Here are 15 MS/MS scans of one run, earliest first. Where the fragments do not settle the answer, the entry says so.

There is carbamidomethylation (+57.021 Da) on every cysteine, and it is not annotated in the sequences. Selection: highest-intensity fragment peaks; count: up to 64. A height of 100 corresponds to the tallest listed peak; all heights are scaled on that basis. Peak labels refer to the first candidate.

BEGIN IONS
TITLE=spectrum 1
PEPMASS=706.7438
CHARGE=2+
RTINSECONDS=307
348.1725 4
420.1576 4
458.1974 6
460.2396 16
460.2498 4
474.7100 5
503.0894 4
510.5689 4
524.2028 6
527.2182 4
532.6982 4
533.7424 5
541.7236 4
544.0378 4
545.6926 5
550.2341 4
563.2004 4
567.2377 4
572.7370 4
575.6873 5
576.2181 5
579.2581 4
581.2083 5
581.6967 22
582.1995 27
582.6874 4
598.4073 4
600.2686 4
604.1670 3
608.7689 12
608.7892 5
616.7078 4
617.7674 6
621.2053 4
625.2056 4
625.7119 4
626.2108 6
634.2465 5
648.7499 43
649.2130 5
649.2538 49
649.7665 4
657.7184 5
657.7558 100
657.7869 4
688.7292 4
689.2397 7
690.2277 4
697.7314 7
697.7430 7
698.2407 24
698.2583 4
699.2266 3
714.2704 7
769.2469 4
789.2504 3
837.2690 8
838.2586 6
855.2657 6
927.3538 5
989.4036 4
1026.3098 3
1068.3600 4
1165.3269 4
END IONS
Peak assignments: 460.2396: y4, 714.2704: y6 +SS(ph), 581.6967: y10^2, 625.2056: y11^2 +S, 699.2266: b6, 1165.3269: b10, 927.3538: y9-H3PO4, 532.6982: y10-H3PO4^2, 576.2181: y11-H3PO4^2, 616.7078: y11-NH3^2, 855.2657: b8-H3PO4, 657.7558: precursor-H3PO4^2, 697.7314: precursor-H2O^2, 698.2407: precursor-NH3^2, 582.1995: y10^2 isotope, 625.7119: y11^2 isotope, 626.2108: y11^2 2nd isotope
Ranking:
1. YSHS(ph)GSSS(ph)PDTK 75%
2. YSHS(ph)GSS(ph)SPDTK 15%
Positional isomers that this scan does not fully resolve.
Protein: Serine/arginine repetitive matrix protein 2 (SRRM2, Q9UQ35) | Residues: 967-978

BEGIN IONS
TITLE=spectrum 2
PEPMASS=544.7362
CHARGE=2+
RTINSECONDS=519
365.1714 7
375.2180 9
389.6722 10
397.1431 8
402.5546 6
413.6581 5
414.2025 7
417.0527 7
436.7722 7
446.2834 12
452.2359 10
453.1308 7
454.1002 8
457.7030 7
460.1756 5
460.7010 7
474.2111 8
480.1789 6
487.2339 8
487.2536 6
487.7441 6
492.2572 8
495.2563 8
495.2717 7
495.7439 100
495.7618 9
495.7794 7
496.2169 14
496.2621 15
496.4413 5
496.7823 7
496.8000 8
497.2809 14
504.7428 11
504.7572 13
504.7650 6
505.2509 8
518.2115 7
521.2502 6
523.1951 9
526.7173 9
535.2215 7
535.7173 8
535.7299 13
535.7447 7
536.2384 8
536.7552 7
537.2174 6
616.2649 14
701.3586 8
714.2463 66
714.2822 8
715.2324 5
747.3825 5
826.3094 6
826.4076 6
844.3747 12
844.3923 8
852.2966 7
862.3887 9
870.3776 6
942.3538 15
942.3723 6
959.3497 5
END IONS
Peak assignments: 375.2180: y3 +LDK, 714.2463: b6, 942.3538: b8 +LD, 452.2359: y8-H3PO4^2, 414.2025: b4-H3PO4, 616.2649: b6-H3PO4, 844.3747: b8-H3PO4, 495.7439: precursor-H3PO4^2, 535.7299: precursor-H2O^2
Ranking:
1. SRS(ph)TSDLDK 35%
2. S(ph)RSTSDLDK 30%
3. SRST(ph)SDLDK 20%
4. SRSTS(ph)DLDK 15%
Positional isomers that this scan does not fully resolve.
Protein: Centrosomal protein of 192 kDa (CEP192, Q8TEP8) | Residues: 563-571

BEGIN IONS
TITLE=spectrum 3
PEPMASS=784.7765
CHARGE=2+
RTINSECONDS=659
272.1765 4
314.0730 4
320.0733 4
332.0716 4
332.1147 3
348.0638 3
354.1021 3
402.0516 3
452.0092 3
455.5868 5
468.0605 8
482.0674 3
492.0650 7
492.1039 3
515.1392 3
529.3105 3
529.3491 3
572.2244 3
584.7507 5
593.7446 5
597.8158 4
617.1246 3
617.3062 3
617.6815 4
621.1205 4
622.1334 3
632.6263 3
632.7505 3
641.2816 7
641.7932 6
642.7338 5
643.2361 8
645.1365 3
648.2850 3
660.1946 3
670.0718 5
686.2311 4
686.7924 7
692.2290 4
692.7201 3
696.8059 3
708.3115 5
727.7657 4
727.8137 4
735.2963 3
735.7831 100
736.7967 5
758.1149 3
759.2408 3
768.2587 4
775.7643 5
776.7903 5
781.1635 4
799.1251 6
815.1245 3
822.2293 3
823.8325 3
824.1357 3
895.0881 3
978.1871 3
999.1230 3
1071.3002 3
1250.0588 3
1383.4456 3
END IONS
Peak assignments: 272.1765: y2 +PR, 529.3105: y4 +EK, 354.1021: b3 +SVS(ph), 642.7338: y10-H3PO4^2, 1071.3002: b9-H3PO4, 735.7831: precursor-H3PO4^2, 775.7643: precursor-H2O^2
Ranking:
1. SVS(ph)CS(ph)DEDEKPR 70%
2. S(ph)VSCS(ph)DEDEKPR 15%
Positional isomers that this scan does not fully resolve.
Protein: BRCA2-interacting transcriptional repressor EMSY (EMSY, Q7Z589) | Residues: 191-202

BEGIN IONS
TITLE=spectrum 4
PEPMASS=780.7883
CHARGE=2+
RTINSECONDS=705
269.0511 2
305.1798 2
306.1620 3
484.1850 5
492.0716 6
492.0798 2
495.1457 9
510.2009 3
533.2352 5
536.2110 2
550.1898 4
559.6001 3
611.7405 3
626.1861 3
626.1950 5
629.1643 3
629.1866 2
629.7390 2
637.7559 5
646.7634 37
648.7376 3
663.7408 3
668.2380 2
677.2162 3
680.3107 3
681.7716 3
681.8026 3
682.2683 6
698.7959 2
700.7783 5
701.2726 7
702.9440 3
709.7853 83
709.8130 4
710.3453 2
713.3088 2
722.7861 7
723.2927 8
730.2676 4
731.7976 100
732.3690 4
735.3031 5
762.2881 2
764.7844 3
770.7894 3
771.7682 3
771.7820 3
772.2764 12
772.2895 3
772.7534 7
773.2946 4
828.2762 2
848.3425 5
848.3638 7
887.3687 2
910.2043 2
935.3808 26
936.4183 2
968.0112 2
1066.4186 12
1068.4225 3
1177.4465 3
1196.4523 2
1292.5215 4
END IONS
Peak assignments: 533.2352: y4, 848.3425: y7 +NSN, 935.3808: y8 +S, 1066.4186: y9 +M, 1292.5215: y11 +PE, 646.7634: y11^2, 730.2676: y12^2 +S(ph), 269.0511: b2 +TS(ph), 495.1457: b4 +PE, 626.1861: b5 +M, 1177.4465: y10-H2O, 637.7559: y11-H2O^2, 731.7976: precursor-H3PO4^2, 771.7820: precursor-H2O^2, 772.2764: precursor-NH3^2, 772.2895: precursor-H2O^2 isotope
Ranking:
1. TS(ph)PEMSNSNNDER 95%
2. T(ph)SPEMSNSNNDER 5%
Positional isomers that this scan does not fully resolve.
Modifications: phosphorylation on S2 | Elemental formula: C55H90N19O30PS | Calculated monoisotopic mass: 1559.5559 Da | Explained intensity: 48% | Protein: Telomere-associated protein RIF1 (RIF1, Q5UIP0) | Residues: 1161-1173

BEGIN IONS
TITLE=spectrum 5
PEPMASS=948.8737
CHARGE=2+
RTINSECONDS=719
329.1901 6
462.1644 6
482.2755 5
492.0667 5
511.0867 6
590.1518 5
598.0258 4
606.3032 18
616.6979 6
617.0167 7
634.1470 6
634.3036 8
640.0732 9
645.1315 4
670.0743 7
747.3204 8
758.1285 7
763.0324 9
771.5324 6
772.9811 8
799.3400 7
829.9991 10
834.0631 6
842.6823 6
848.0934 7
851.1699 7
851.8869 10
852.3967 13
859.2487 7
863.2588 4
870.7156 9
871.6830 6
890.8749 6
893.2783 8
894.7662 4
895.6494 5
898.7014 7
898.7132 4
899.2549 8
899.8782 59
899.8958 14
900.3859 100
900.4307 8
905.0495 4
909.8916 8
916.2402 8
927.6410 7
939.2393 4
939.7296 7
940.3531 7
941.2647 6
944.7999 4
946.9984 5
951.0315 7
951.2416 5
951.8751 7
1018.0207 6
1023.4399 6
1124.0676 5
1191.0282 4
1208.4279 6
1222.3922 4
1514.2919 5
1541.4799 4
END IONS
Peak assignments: 329.1901: y3 +PGR, 606.3032: y5 +YN, 1541.4799: y13, 482.2755: b5-H3PO4, 899.8782: precursor-H3PO4^2, 940.3531: precursor-NH3^2, 900.3859: precursor-H3PO4^2 isotope
Ranking:
1. RKAS(ph)GS(ph)ENEGDYNPGR 80%

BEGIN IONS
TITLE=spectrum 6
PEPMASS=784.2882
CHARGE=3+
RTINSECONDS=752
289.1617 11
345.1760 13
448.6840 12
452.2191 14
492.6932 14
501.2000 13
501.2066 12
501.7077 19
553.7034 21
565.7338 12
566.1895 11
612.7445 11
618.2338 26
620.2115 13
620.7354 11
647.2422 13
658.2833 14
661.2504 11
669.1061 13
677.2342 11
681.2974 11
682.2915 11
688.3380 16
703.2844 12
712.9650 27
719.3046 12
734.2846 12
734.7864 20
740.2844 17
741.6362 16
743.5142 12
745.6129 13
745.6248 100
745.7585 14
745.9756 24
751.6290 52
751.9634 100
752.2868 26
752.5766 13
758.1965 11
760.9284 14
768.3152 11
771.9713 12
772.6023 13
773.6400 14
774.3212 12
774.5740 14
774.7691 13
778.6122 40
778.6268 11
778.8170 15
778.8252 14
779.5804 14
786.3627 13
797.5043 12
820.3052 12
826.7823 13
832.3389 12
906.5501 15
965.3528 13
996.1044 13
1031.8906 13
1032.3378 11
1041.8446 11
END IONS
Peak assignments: 289.1617: y3 +GGR, 681.2974: b6, 688.3380: y8-H3PO4, 768.3152: y8-H2O, 448.6840: y9-H2O^2, 826.7823: y16-H2O^2, 1041.8446: y20-H2O^2, 734.2846: b14-H3PO4^2, 774.7691: b14-NH3^2, 751.6290: precursor-H3PO4^3, 778.6122: precursor-NH3^3, 734.7864: b14-H3PO4^2 isotope, 751.9634: precursor-H3PO4^3 isotope
Ranking:
1. HLDGEEDGSSDQS(ph)QAS(ph)GTTGGR 15%
2. HLDGEEDGS(ph)SDQSQAS(ph)GTTGGR 15%
3. HLDGEEDGSS(ph)DQSQAS(ph)GTTGGR 15%
Positional isomers that this scan does not fully resolve.

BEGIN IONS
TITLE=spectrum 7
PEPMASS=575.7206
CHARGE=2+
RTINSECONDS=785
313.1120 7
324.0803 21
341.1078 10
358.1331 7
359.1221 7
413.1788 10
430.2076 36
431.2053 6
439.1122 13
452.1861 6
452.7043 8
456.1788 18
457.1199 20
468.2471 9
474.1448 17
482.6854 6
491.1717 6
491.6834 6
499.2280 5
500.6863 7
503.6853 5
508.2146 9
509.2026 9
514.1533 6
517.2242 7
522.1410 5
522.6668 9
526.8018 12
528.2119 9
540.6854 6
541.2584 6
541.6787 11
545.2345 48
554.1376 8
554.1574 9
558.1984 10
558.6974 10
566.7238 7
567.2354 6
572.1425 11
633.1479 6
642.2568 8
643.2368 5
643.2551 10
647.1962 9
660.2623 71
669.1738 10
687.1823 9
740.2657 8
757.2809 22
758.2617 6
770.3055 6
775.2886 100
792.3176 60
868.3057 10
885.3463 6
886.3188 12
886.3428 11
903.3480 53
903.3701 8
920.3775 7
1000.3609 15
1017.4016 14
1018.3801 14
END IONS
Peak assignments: 491.1717: y4, 430.2076: b3 +KDW, 545.2345: b4 +D, 660.2623: b5 +D, 775.2886: b6 +D, 903.3480: b7 +Q, 1017.4016: b8 +N, 509.2026: b8^2, 358.1331: y3-H2O, 359.1221: y3-NH3, 474.1448: y4-NH3, 413.1788: b3-NH3, 528.2119: b4-NH3, 642.2568: b5-H2O, 643.2368: b5-NH3, 757.2809: b6-H2O, 758.2617: b6-NH3, 885.3463: b7-H2O, 886.3188: b7-NH3, 1000.3609: b8-NH3, 500.6863: b8-NH3^2
Ranking:
1. KDWDDDQND 99%
Modifications: none | Elemental formula: C46H63N13O22 | Calculated monoisotopic mass: 1149.4211 Da | Explained intensity: 52% | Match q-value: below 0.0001 | Protein: T-complex protein 1 subunit theta (CCT8, P50990) | Residues: 540-548

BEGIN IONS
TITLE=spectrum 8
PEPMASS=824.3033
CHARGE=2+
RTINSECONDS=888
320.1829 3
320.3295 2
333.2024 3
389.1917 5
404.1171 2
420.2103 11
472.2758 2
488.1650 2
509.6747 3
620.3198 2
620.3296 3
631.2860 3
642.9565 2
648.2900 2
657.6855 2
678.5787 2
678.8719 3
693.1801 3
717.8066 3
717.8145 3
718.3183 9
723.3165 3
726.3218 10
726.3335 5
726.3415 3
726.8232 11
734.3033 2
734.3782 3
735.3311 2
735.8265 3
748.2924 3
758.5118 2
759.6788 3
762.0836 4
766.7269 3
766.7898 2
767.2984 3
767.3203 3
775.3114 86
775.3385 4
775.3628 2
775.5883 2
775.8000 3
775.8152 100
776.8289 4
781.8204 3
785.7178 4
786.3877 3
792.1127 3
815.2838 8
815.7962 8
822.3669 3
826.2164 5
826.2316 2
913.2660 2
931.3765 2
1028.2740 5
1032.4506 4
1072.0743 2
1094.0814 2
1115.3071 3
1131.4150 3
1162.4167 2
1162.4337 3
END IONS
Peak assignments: 420.2103: y4, 620.3296: y6 +SI, 826.2164: b6, 913.2660: b7 +S, 1028.2740: b8 +D, 1115.3071: b9 +S, 718.3183: y7-NH3, 389.1917: b3-H3PO4, 693.1801: b5-H2O, 775.3114: precursor-H3PO4^2, 815.2838: precursor-H2O^2, 815.7962: precursor-NH3^2
Ranking:
1. RYS(ph)GS(ph)DSDSISEGK 60%
2. RY(ph)S(ph)GSDSDSISEGK 15%
3. RY(ph)SGS(ph)DSDSISEGK 10%
Positional isomers that this scan does not fully resolve.
Protein: Chromodomain-helicase-DNA-binding protein 1 (CHD1, O14646) | Residues: 1094-1107

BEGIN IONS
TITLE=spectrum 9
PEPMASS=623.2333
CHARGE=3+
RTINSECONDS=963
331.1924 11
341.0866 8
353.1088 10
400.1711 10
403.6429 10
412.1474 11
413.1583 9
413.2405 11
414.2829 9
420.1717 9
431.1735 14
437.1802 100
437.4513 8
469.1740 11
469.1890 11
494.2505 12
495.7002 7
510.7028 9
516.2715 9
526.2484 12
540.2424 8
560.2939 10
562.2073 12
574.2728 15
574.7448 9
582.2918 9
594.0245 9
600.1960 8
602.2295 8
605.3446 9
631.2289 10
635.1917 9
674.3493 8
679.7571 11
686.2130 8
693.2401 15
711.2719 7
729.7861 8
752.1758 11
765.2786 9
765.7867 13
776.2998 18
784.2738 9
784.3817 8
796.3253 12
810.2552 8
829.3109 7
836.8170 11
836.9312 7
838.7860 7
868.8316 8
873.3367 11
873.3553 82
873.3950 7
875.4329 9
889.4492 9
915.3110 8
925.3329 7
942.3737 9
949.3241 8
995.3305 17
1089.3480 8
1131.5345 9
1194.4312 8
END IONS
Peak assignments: 776.2998: y7, 873.3553: y8 +P, 437.1802: y8^2, 868.8316: y18^2, 431.1735: b6, 562.2073: b7 +M, 995.3305: b11, 413.1583: b6-H2O
Ranking:
1. MGGGGAMNM(ox)GDPY(ph)GSGGQK 75%
2. MGGGGAM(ox)NMGDPY(ph)GSGGQK 10%
Positional isomers that this scan does not fully resolve.
Protein: Splicing factor, proline- and glutamine-rich (SFPQ, P23246) | Residues: 612-630

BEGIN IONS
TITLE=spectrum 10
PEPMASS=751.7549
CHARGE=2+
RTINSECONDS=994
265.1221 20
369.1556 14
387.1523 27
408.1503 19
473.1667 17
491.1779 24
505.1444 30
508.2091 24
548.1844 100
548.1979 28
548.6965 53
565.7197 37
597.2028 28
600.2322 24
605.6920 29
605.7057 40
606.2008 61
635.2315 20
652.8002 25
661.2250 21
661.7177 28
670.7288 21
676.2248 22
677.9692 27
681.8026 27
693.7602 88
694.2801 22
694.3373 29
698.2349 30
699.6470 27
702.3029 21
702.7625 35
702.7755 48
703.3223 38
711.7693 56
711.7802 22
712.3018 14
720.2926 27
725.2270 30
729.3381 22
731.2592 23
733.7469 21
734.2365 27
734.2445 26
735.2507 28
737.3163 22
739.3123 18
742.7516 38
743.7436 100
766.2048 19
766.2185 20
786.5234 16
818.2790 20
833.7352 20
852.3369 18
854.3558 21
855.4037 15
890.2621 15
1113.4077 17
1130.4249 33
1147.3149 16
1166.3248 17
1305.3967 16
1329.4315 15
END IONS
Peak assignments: 737.3163: y4, 369.1556: y4^2, 852.3369: y5 +D, 548.1844: y6^2 +Y(ph), 605.7057: y7^2 +D, 766.2048: b5, 720.2926: y4-NH3, 661.2250: y8-H2O^2, 661.7177: y8-NH3^2, 1147.3149: b7-H2O, 265.1221: a2, 702.7625: precursor-H3PO4^2, 742.7516: precursor-H2O^2
Ranking:
1. YEDY(ph)DY(ph)RYR 40%
2. Y(ph)EDYDY(ph)RYR 30%
3. YEDY(ph)DYRY(ph)R 15%
4. Y(ph)EDYDYRY(ph)R 10%
Positional isomers that this scan does not fully resolve.
Protein: Transformer-2 protein homolog alpha (TRA2A, Q13595) | Residues: 249-257

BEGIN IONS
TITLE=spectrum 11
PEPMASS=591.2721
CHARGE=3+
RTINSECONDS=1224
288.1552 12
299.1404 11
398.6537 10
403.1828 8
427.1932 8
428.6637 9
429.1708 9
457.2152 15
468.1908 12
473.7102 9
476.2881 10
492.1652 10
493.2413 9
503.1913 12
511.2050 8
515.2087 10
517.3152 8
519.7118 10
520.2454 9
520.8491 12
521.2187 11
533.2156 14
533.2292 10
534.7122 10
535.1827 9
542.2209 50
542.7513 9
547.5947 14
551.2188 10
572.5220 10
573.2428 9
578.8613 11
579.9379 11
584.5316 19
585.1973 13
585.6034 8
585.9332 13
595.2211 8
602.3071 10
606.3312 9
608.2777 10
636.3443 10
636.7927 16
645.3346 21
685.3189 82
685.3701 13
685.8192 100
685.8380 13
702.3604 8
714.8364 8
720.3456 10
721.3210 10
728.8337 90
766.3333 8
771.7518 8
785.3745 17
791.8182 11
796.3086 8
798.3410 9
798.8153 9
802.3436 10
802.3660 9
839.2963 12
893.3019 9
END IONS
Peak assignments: 802.3436: y6, 608.2777: y9^2 +QER, 636.7927: y10^2 +G, 728.8337: y12^2 +SP, 785.3745: y13^2 +L, 403.1828: b4, 685.3189: b7 +PGQ, 288.1552: a3, 585.6034: precursor-NH3^3, 585.9332: precursor-NH3^3 isotope
Ranking:
1. DSLSPGQERPY(ph)STVR 95%
Modifications: phosphorylation on Y11 | Elemental formula: C71H115N22O29P | Calculated monoisotopic mass: 1770.7938 Da | Explained intensity: 28% | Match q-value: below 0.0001 | Protein: Proline-, glutamic acid- and leucine-rich protein 1 (PELP1, Q8IZL8) | Residues: 414-428

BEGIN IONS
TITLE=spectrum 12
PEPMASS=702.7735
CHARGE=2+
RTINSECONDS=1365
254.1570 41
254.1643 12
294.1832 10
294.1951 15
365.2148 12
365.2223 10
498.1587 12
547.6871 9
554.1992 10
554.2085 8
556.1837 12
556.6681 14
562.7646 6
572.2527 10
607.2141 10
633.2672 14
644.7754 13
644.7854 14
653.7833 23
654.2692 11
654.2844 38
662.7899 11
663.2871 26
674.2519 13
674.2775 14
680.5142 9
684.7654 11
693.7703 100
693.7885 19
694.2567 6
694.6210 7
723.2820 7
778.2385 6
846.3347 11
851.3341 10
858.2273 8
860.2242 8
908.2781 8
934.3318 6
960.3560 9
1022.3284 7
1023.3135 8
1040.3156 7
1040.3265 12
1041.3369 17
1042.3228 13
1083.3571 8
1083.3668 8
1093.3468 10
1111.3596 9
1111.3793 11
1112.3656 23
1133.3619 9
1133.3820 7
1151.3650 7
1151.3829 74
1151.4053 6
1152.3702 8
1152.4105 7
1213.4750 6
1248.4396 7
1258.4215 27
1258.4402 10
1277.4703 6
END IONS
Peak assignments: 294.1832: y2 +FK, 365.2148: y3 +A, 723.2820: y5 +Y(ph)D, 851.3341: y7 +GA, 547.6871: y8^2 +Y(ph), 1151.3829: y9 +G, 1248.4396: y10 +P, 254.1643: b2 +RP, 554.2085: b4 +GY(ph), 1040.3265: b8, 1111.3596: b9 +A, 556.1837: b9^2, 1258.4402: b10 +F, 1133.3820: y9-H2O, 908.2781: b7-NH3, 1022.3284: b8-H2O, 1023.3135: b8-NH3, 1093.3468: b9-H2O, 1083.3668: a9, 653.7833: precursor-H3PO4^2, 693.7703: precursor-H2O^2, 694.2567: precursor-NH3^2
Ranking:
1. RPGY(ph)GAY(ph)DAFK 99%
Modifications: phosphorylation on Y4 and phosphorylation on Y7 | Elemental formula: C58H83N15O22P2 | Calculated monoisotopic mass: 1403.5312 Da | Explained intensity: 41% | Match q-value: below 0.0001 | Protein: Eukaryotic translation initiation factor 2 subunit 1 (EIF2S1, P05198) | Residues: 144-154

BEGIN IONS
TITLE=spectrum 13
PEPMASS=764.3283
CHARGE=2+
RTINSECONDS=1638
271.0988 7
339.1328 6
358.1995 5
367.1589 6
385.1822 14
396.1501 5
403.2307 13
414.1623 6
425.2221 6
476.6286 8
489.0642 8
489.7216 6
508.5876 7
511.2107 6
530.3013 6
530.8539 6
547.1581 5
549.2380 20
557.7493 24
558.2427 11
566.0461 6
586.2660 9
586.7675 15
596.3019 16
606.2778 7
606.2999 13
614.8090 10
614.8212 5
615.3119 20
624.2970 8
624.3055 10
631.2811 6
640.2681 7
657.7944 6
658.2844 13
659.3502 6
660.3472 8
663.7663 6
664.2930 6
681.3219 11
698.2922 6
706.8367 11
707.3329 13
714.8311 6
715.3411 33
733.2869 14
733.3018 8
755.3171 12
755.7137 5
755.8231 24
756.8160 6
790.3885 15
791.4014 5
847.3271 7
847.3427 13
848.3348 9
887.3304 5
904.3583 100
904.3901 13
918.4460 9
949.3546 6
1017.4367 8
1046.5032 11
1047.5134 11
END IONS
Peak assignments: 403.2307: y3 +VER, 733.2869: y5 +SY(ph), 847.3271: y6 +N, 904.3583: y7 +G, 1017.4367: y8 +L, 557.7493: y9^2 +P, 586.2660: y10^2 +G, 658.2844: y12^2 +GS, 414.1623: b5, 511.2107: b6 +P, 624.2970: b7 +L, 681.3219: b8 +G, 887.3304: y7-NH3, 549.2380: y9-NH3^2, 339.1328: b4-H2O, 396.1501: b5-H2O, 606.2778: b7-H2O, 664.2930: b8-NH3, 596.3019: a7, 715.3411: precursor-H3PO4^2, 755.3171: precursor-H2O^2, 755.8231: precursor-NH3^2
Ranking:
1. (pyro)-QTGSGPLGNSY(ph)VER 99%
Modifications: cyclisation to pyroglutamate on the N-terminus and phosphorylation on Y11 | Elemental formula: C61H95N18O26P | Calculated monoisotopic mass: 1526.6403 Da | Explained intensity: 50% | Protein: Death domain-associated protein 6 (DAXX, Q9UER7) | Residues: 638-651

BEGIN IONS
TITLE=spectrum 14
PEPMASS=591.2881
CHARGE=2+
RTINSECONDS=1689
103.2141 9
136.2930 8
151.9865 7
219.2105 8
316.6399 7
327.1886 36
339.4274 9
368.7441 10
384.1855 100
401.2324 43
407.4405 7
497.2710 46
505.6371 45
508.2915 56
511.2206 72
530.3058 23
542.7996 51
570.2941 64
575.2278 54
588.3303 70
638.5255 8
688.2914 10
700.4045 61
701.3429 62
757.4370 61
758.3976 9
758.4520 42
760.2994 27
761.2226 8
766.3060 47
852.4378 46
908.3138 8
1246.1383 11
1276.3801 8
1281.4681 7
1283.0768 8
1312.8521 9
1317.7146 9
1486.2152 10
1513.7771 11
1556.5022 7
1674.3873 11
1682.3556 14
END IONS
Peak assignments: 530.3058: y4, 700.4045: y6 +IG, 757.4370: y7 +G, 766.3060: b8, 570.2941: y5-NH3, 384.1855: b5-H3PO4, 497.2710: b6-H3PO4
Ranking:
1. T(ph)GSVGIGNLQR 65%
2. TGS(ph)VGIGNLQR 30%
Positional isomers that this scan does not fully resolve.
Protein: Plakophilin-4 (PKP4, Q99569) | Residues: 445-455

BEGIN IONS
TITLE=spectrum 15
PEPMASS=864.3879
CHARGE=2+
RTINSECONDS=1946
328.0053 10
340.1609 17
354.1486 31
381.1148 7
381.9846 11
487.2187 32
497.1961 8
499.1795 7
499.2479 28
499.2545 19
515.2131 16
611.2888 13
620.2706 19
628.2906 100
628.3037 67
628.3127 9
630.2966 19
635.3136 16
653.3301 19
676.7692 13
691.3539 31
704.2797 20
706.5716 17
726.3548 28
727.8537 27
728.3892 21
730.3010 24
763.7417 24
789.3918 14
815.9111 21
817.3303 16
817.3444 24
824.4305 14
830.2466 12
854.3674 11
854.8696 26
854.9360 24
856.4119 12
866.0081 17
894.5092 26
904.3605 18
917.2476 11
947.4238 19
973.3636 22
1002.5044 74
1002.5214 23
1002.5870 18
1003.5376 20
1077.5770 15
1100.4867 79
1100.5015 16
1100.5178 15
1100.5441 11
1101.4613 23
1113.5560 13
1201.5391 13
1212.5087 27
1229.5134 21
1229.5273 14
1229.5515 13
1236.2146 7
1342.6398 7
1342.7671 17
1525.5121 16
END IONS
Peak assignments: 730.3010: y6, 817.3303: y7 +S, 904.3605: y8 +S, 1100.4867: y10 +PV, 1229.5273: y11 +E, 499.2479: b6, 628.2906: b7 +E, 1002.5044: y10-H3PO4, 1212.5087: y11-NH3
Ranking:
1. GGGDVLEPVSSDSLS(ph)TK 40%
2. GGGDVLEPVSSDS(ph)LSTK 30%
3. GGGDVLEPVSSDSLST(ph)K 15%
Positional isomers that this scan does not fully resolve.
Protein: WD repeat-containing protein 44 (WDR44, Q5JSH3) | Residues: 185-201

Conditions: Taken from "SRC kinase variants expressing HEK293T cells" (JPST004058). Sample source (organism): Homo sapiens. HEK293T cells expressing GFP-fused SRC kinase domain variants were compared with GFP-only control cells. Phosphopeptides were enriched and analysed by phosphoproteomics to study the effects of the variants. Experimental condition: strain: HEK293T; material: cell lysate; extract: TiO2 phosphopeptide enrichment. Digestion: trypsin.